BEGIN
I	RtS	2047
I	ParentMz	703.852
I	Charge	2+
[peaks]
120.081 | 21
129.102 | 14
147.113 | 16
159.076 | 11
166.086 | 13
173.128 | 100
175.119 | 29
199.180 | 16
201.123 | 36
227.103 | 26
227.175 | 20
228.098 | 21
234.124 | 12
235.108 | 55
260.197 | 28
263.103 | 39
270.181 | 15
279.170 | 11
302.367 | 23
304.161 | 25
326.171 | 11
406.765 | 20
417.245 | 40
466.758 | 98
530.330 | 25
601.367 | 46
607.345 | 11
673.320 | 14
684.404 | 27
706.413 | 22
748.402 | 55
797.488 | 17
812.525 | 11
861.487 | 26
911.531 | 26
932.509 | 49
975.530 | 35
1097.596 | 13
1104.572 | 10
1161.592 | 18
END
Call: GSTGENLM[+15.9949]ALLER [confident, 99%]
Chemical formula: C57H99N17O22S
Calculated monoisotopic mass: 1405.6871 Da
Explained intensity: 37%
Protein match: Small ribosomal subunit protein uS4 (rpsD, Q5ZYL9)
Taxon: Legionella pneumophila
What each peak is: 175.12 y1 | 304.16 y2 | 417.25 y3 | 530.33 y4 | 601.37 y5 | 748.40 y6 | 861.49 y7 | 975.53 y8 | 1104.57 y9 | 1161.59 y10 | 684.40 y6-CH4SO | 797.49 y7-CH4SO | 911.53 y8-CH4SO | 1097.60 y10-CH4SO | 228.10 b3-H2O

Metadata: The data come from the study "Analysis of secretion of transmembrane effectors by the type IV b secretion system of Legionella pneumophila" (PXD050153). Taxon: Legionella pneumophila. Digest: trypsin. Spectra from Q Exactive, fragmentation method HCD.